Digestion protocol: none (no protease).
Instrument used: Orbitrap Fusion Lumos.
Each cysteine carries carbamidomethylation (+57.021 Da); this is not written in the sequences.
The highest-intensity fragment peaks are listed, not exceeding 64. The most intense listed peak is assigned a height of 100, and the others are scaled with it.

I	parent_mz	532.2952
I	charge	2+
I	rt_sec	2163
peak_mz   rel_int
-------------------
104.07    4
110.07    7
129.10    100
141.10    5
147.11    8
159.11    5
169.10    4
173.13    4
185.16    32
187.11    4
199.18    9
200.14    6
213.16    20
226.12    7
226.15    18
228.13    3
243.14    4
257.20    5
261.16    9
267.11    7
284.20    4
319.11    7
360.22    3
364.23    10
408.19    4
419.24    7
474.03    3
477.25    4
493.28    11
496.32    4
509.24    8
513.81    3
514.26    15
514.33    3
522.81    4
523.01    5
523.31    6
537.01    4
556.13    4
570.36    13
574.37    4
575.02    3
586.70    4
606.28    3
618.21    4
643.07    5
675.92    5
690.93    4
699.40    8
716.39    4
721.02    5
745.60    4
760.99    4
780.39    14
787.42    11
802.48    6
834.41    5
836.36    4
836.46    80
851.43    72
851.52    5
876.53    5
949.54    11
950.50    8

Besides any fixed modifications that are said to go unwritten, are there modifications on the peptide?
Yes. Present: oxidation on M10.

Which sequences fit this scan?
IVAGTLTNKM[Oxidation], very high, 98%

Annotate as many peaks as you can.
y8 = 851.43 | a2 = 185.16 | b2 = 213.16 | y7 = 780.39 | y4 = 509.24 | y9 = 950.50 | y3 = 408.19 | b3 = 284.20 | y7-CH4SO = 716.39 | int(VAG) = 228.13

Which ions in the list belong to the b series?
b2 and b3.